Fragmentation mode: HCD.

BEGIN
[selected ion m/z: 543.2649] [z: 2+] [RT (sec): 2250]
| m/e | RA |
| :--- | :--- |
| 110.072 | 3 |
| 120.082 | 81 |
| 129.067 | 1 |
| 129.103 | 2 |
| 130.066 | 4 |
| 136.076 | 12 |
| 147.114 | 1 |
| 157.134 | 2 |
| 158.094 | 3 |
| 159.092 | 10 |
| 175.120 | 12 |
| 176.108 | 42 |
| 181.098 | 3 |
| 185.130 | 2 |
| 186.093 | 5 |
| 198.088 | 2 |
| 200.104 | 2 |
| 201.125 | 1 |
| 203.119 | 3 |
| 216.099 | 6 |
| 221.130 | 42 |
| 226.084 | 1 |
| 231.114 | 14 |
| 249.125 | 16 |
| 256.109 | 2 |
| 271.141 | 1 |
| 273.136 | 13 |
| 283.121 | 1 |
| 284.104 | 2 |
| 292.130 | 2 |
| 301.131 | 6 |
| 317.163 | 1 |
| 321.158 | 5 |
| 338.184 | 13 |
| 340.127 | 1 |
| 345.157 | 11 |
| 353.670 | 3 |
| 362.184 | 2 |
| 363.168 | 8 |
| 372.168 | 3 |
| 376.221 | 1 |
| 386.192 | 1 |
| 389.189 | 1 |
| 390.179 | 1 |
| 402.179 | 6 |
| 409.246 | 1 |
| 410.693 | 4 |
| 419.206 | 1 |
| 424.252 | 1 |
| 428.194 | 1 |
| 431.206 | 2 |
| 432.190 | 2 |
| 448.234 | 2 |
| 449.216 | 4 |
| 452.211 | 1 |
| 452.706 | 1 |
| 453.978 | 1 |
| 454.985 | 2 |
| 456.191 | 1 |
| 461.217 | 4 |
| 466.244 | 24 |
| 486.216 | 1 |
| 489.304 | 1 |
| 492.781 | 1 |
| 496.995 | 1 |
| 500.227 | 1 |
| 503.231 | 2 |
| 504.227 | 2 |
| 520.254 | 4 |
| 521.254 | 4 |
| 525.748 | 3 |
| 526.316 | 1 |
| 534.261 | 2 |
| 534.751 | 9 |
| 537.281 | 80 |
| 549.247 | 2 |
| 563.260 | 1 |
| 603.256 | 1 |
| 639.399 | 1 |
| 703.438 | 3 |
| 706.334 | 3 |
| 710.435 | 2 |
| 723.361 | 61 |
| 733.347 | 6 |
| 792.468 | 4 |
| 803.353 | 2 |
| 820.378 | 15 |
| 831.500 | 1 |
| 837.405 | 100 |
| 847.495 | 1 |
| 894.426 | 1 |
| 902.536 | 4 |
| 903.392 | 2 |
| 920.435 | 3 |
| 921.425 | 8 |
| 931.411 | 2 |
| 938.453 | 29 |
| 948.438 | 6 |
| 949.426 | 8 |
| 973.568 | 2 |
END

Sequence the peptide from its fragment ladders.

Precursor: m/z 543.2649; charge: 2+; neutral mass: 1084.515 Da.

y ladder, read from the C-terminal end, beginning with water plus a proton (19.018):
y1 175.120: +156.102 = R
y2 338.184: +163.064 = Y
y3 466.244: +128.060 = Q
y4 537.281: +71.037 = A
y5 723.361: +186.080 = W
y6 837.405: +114.044 = N
y7 938.453: +101.048 = T
From the end of the y ladder to the whole peptide (MH+): 147.07 = F

b series, read from the N-terminus, starting from a proton (1.007):
b2 249.125: +248.118 = a mass that would fit F + T
b3 363.168: +114.043 = N
b4 549.247: +186.079 = W

Calculated mass 1084.509 Da; matched peptide FTNWAQYR.

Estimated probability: 99%
Fragment matches: y1 +R = 175.120, y2 +Y = 338.184, y3 +Q = 466.244, y4 +A = 537.281, y5 +W = 723.361, y5 2+ = 362.184, y6 +N = 837.405, y6 2+ = 419.206, y7 +T = 938.453, b2 +FT = 249.125, b3 +N = 363.168, b4 +W = 549.247, y1-NH3 = 158.094, y2-NH3 = 321.158, y3-H2O = 448.234, y3-NH3 = 449.216, y4-NH3 = 520.254, y5-NH3 = 706.334, y5-NH3 2+ = 353.670, y6-NH3 = 820.378, y6-NH3 2+ = 410.693, y7-H2O = 920.435, y7-NH3 = 921.425, y7-NH3 2+ = 461.217, b2-H2O = 231.114, b3-H2O = 345.157, b5-NH3 = 603.256, a2 = 221.130, a4 = 521.254, prec-H2O 2+ = 534.261, prec-NH3 2+ = 534.751, internal TN-H2O = 198.088, internal AQ = 200.104, internal TN = 216.099, internal NW-CO = 273.136, internal QY = 292.130, internal NW = 301.131, internal NWA = 372.168, internal TNW = 402.179, internal NWAQ = 500.227, immonium F = 120.082, immonium Y = 136.076, immonium W = 159.092